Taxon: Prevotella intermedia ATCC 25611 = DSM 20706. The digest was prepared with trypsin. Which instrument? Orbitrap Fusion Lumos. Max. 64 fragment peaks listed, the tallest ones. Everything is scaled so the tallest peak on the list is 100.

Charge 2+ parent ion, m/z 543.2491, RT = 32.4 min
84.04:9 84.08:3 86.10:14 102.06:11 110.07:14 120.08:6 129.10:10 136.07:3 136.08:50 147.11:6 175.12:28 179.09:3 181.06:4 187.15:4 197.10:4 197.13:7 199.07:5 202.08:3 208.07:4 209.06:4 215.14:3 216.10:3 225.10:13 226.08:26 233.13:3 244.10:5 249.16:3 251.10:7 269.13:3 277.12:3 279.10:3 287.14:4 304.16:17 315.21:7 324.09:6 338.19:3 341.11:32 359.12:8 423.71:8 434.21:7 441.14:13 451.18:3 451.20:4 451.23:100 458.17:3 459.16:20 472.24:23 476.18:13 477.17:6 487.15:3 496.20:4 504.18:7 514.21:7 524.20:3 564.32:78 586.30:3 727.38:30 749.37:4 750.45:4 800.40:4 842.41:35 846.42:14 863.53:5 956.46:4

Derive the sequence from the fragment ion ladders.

For precursor m/z 543.2491 and charge 2+: neutral mass 1084.484 Da.

y series read C-terminus first; origin at water plus a proton (19.018):
y1 175.12: +156.10 = R
y2 304.16: +129.04 = E
y3 451.23: +147.07 = F
y4 564.32: +113.09 = L/I
y5 727.38: +163.06 = Y
y6 842.41: +115.03 = D
y7 956.46: +114.05 = N
Last y ion to MH+: 129.03 = E

b series, reading in from the N-terminus, initial value a proton (1.007):
b2 244.10: +243.09 = a gap that fits D + Q, or E + N, or G + W (order open)
b3 359.12: +115.02 = D

Answer: the peptide is ENDYIFER, with calculated mass 1084.483 Da. Telling L from I takes more than these masses.

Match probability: 99%
Annotated peaks: 84.04 (immonium E-H2O); 86.10 (immonium L/I); 102.06 (a1); 120.08 (immonium F); 136.08 (immonium Y); 175.12 (y1); 216.10 (a2); 226.08 (b2-H2O); 244.10 (b2); 251.10 (internal-DY-CO); 277.12 (internal-FE); 279.10 (internal-DY); 287.14 (y2-NH3); 304.16 (y2); 341.11 (b3-H2O); 359.12 (b3); 434.21 (y3-NH3); 451.23 (y3); 504.18 (b4-H2O); 564.32 (y4); 727.38 (y5); 842.41 (y6); 956.46 (y7)